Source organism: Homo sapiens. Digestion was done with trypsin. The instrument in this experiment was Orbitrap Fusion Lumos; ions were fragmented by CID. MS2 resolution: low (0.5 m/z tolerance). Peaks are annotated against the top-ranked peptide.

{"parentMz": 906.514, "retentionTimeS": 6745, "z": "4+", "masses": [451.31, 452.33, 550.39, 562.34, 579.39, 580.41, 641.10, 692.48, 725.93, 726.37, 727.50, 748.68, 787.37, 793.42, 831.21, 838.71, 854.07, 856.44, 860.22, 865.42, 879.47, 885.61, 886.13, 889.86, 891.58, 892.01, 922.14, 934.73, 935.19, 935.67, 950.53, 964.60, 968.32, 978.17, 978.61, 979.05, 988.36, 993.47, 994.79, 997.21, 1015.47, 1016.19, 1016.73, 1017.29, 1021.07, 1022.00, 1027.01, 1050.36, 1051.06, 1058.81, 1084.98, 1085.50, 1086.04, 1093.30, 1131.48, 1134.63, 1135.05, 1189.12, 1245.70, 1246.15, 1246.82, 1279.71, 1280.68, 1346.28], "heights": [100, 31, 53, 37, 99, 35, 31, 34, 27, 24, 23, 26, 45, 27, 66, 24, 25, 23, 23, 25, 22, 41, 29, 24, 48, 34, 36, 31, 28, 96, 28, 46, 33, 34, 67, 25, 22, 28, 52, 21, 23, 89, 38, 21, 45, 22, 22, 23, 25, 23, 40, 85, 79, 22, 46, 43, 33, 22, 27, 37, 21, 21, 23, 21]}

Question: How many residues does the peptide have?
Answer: The peptide has 25 residues.

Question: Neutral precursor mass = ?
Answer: That works out to 3622.027 Da: (m/z − 1.00728) × 4.

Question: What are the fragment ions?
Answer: 451.31 (y1), 579.39 (y2), 978.61 (b13^2+), 891.58 (y14^2+), 1131.48 (b16^2+), 1134.63 (y7), 580.41 (y2 isotope), 692.48 (y3), 934.73 (y5), 452.33 (y1 isotope), 641.10 (b6^2+), 950.53 (b12^2+), 725.93 (b8^2+), 1280.68 (b6), 1189.12 (b17^2+), 1279.71 (b19-H2O^2+)

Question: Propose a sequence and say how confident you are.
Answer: [TMTpro]-SEDK[TMTpro]VIAVYDLGGGTFDISILEIQK[TMTpro] - almost certain, 99%

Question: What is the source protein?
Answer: Stress-70 protein, mitochondrial (HSPA9, P38646), residues 235 to 259.